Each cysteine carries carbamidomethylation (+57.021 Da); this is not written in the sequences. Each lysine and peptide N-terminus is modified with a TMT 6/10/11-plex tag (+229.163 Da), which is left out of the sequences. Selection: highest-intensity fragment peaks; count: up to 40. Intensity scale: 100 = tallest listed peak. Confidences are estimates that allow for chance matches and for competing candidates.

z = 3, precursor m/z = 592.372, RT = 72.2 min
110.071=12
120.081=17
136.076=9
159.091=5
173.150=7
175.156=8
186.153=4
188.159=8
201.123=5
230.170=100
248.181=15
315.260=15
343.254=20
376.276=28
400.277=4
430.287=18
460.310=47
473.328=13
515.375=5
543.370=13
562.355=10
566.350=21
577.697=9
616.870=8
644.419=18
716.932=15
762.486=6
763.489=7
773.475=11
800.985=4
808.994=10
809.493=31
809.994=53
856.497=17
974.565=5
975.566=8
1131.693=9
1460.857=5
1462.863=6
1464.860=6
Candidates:
1. LSLTPDKWK (99%)
Formula: C75[13C]12H142N15[15N]3O20
Bonds covered: 7 of 8
Measured neutral mass: 1774.094 Da
Order not shown by the fragments: P5-D6
Peak labels:
ion	m/z
y1	376.276
y2	562.355
y3++	460.310
y5	1131.693
y5++	566.350
y6++	616.870
y8++	716.932
b1	343.254
b2	430.287
b3	543.370
b4	644.419
b6	856.497
a1	315.260
a3	515.375
SL internal	201.123
W immonium	159.091
cleaved tag	230.170

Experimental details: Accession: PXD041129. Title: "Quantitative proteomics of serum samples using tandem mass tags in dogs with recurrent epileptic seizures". Sample: Canis lupus. Serum proteomes of dogs were compared across four groups: healthy controls, idiopathic epilepsy with antiepileptic medication, idiopathic epilepsy without medication, and structural epilepsy. Samples were labeled with TMT six-plex and pooled with an internal standard. Sample details: material: serum. Proteins were subjected to digestion with trypsin. MS/MS acquired on Q Exactive.